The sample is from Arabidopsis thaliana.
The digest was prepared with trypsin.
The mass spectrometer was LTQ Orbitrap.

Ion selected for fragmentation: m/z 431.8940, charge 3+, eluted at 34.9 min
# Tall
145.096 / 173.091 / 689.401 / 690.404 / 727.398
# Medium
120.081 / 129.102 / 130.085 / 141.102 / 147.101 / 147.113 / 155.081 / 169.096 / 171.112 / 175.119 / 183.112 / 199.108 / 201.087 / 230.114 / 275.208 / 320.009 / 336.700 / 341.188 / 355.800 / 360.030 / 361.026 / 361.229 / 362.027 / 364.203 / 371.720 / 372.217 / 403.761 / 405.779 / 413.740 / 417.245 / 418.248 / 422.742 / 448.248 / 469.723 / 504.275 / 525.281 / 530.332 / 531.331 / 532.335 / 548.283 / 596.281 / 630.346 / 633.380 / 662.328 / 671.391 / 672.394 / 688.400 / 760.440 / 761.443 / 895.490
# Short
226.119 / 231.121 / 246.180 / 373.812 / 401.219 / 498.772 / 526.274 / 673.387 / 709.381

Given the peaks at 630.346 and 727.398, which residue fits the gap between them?
The gap equals 97.052 and corresponds to proline (P), which has a residue mass of 97.053.

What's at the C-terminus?
K = lysine.

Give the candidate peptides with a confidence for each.
AEPTPAPPKEEK, firm, 99%

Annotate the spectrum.
129.102 -> y1-18; 130.085 -> y1-17; 147.113 -> y1; 173.091 -> a2; 201.087 -> b2; 364.203 -> y6^2; 448.248 -> y8^2; 498.772 -> y9^2; 630.346 -> y5; 709.381 -> y6-18; 727.398 -> y6; 895.490 -> y8

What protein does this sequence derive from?
Dihydrolipoyllysine-residue acetyltransferase component 3 of pyruvate dehydrogenase complex, mitochondrial (At1g54220, Q5M729), residues 212 to 223; it is shared, with other genes numbering 1.

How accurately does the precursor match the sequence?
Using the theoretical m/z of 431.8944, one obtains an error of -0.8 ppm.

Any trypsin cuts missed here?
Yes; the enzyme missed 1, after K9.